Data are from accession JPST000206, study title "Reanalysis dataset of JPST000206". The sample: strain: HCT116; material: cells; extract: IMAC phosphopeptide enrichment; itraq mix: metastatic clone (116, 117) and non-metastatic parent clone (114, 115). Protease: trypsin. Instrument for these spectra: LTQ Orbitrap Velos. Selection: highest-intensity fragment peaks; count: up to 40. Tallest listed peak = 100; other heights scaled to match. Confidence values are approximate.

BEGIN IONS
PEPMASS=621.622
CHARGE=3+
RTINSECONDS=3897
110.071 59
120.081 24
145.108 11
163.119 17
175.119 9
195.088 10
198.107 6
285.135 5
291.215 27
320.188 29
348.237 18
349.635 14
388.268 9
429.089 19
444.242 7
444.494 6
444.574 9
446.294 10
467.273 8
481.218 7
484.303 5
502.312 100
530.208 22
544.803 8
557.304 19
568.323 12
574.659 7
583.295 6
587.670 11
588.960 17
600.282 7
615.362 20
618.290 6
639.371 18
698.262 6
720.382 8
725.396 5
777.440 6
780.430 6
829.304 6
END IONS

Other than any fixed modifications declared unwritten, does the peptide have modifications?
Yes; an iTRAQ 4-plex tag on the N-terminus, phosphorylation on S2 and an iTRAQ 4-plex tag on K13.

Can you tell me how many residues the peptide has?
Peptide length = 13 residues.

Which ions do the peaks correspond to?
502.312: y4; 110.071: imm H; 320.188: y5++; 291.215: y1; 120.081: imm F; 530.208: b7-H2O++; 639.371: y5; 348.237: y2; 588.960: precursor-H3PO4+++; 349.635: b4++; 145.108: cleaved tag; 195.088: int. HG; 600.282: b4-H3PO4; 444.242: y7++; 698.262: b4; 829.304: b5; 285.135: int. FH; 484.303: y4-H2O

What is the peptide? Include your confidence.
1) [iTRAQ4plex]-RS[Phospho]DDMFTFHGPGK[iTRAQ4plex]	very strong